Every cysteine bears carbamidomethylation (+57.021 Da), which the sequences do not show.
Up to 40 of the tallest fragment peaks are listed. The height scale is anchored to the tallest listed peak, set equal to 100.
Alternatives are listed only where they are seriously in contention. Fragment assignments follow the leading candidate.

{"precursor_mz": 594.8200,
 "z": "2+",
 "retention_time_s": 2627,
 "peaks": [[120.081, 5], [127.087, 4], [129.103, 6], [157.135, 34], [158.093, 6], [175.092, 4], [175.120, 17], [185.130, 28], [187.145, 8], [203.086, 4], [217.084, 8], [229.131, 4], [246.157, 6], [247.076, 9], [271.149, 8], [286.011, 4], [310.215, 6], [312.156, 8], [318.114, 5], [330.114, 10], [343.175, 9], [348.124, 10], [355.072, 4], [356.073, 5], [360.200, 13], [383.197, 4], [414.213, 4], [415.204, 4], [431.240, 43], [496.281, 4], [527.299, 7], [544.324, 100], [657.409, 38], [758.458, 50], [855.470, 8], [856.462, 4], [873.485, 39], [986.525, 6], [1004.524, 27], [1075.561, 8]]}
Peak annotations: 175.120: y1 +R, 246.157: y2 +A, 360.200: y3 +N, 431.240: y4 +A, 544.324: y5 +L, 657.409: y6 +I, 758.458: y7 +T, 873.485: y8 +D, 1004.524: y9 +M, 1075.561: y10 +A, 185.130: b2 +LA, 158.093: y1-NH3, 229.131: y2-NH3, 343.175: y3-NH3, 414.213: y4-NH3, 527.299: y5-NH3, 855.470: y8-H2O, 856.462: y8-NH3, 157.135: a2, 175.092: internal AM-CO, 203.086: internal AM, 217.084: internal DT, 247.076: internal MD, 318.114: internal AMD, 330.114: internal MDT-H2O, 348.124: internal MDT
Putative IDs:
  LAMDTILANAR [0.90]
Modified residues: none
Calculated mass: 1187.6332 Da
Mass error: -6.6 ppm
Explained intensity: 86%
Taxon: Homo sapiens
Neutral mass: 1187.625 Da

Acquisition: Source species: Homo sapiens. MS2 fragmentation method: HCD.